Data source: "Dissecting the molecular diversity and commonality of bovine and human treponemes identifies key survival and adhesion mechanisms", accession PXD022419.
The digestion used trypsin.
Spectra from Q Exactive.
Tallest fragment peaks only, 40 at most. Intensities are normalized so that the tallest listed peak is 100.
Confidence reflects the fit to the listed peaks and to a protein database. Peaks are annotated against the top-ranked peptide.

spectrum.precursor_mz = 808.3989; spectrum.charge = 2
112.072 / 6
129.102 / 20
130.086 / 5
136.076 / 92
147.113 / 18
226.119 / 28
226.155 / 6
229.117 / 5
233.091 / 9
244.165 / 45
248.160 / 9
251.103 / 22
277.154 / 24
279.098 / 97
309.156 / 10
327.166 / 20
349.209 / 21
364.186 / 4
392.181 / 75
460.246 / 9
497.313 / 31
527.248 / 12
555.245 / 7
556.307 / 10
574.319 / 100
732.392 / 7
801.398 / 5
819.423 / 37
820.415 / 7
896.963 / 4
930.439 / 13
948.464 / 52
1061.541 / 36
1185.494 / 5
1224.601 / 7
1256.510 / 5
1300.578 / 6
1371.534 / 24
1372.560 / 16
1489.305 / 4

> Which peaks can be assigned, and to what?
y1-H2O at 129.102; y1-NH3 at 130.086; immonium Y at 136.076; y1 at 147.113; PQ internal at 226.119; DL internal at 229.117; y2 at 248.160; a2 at 251.103; LY internal at 277.154; b2 at 279.098; TPQ-H2O internal at 309.156; TPQ internal at 327.166; y3 at 349.209; a3 at 364.186; b3 at 392.181; y4-NH3 at 460.246; a4 at 527.248; b4 at 555.245; y5-H2O at 556.307; y5 at 574.319; y7 at 732.392; y8 at 819.423; y9 at 948.464; y10 at 1061.541; y11 at 1224.601

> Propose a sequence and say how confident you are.
YDLYIESGTPQTTK
Confidence: 99%

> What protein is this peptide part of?
Lipoprotein (TPE_0957, S5ZZ34, Treponema pedis), residues 228 to 241.

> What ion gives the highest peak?
For m/z 574.319, the assignment is y5: the last 5 residues (PQTTK), charge 1+.